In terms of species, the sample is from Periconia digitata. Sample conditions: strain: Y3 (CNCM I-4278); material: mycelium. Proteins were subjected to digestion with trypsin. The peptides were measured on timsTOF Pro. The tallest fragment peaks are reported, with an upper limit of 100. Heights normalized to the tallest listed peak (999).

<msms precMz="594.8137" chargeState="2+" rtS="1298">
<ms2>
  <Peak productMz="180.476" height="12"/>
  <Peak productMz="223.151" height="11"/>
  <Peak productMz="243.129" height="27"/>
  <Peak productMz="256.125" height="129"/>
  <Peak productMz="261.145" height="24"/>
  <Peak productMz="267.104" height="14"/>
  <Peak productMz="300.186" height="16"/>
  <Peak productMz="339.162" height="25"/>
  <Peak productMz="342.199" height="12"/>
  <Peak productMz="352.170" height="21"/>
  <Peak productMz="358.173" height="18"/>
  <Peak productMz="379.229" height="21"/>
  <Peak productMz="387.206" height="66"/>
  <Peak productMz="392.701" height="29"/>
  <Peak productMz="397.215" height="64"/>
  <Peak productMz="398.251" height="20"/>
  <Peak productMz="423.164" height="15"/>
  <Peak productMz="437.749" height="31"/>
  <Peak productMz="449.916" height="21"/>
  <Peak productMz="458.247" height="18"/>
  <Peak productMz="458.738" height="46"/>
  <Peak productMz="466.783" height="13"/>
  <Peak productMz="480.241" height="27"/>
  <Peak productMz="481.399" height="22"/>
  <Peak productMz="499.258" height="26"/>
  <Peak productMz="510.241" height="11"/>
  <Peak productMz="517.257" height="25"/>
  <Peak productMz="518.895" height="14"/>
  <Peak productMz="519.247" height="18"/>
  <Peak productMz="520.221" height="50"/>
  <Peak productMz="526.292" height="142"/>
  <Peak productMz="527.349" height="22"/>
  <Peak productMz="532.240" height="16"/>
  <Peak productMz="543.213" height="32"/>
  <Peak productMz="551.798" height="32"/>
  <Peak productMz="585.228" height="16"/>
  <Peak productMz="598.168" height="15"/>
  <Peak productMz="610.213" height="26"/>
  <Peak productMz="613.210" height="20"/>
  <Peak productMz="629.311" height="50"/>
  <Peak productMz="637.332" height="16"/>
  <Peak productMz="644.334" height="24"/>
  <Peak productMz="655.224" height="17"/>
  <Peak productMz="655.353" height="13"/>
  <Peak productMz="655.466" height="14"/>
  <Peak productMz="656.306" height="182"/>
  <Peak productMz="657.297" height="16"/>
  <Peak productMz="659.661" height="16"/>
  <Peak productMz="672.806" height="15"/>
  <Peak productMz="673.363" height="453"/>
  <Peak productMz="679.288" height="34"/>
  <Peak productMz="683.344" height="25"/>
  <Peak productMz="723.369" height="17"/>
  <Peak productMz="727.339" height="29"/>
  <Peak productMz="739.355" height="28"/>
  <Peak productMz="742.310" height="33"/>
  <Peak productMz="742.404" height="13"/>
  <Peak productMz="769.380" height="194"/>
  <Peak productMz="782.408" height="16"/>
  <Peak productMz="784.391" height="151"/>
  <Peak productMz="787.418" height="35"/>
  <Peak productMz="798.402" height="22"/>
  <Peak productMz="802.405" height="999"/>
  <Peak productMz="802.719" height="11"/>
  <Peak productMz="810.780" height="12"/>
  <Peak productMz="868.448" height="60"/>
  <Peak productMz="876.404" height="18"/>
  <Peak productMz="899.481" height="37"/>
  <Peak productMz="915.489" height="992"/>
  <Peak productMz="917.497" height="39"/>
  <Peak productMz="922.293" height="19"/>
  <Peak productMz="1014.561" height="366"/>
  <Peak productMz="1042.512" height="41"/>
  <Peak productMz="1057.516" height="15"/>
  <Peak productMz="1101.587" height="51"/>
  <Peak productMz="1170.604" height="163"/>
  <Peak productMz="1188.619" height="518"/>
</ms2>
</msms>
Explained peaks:
802.405  y6
915.489  y7
1188.619  precursor
673.363  y5
1014.561  y8
784.391  y6-H2O
526.292  y4
256.125  b3-H2O
1101.587  y9
1042.512  b9
543.213  int. EFEH
392.701  y6-H2O(2+)
458.247  y7(2+)
655.353  y5-H2O
342.199  int. VIE
Sequences that fit:
1) SSVIEFEHLK 99%
Chemical formula: C54H85N13O17
Calculated monoisotopic mass: 1187.6186 Da
Mass error: -4.9 ppm
Share of listed intensity explained: 67%
Cleavages seen: 7 of 9
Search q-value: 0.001
Protein's organism: Periconia digitata